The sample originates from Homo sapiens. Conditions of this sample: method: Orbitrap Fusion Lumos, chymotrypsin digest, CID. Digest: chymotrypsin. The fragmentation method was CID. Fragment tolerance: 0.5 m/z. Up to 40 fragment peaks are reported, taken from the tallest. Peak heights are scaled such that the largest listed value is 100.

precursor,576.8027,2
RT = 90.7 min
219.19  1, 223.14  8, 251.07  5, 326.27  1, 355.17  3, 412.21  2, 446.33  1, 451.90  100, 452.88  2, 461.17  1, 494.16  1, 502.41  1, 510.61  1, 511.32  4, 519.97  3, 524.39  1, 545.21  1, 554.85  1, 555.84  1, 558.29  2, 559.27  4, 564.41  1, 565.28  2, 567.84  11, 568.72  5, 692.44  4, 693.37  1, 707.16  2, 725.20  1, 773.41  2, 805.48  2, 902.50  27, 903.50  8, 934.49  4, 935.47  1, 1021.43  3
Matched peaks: 219.19 (y2 +SL); 446.33 (y4 +KV); 692.44 (y6 +DM); 902.50 (y8 +PL); 451.90 (y8^2); 251.07 (b2 +SY); 934.49 (b8); 1021.43 (b9 +S); 511.32 (b9^2); 223.14 (a2); 567.84 (prec-H2O^2); 693.37 (y6 iso1); 903.50 (y8 iso1); 935.47 (b8 iso1)
Sequence: SYPLDMKVSL, probability 99%
PTMs: none; Chemical formula: C52H85N11O16S; Calculated mass: 1151.5896 Da; Error: +1.0 ppm; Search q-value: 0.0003; Source protein: Uromodulin (UMOD, P07911); Protein positions: 426-435; Species: Homo sapiens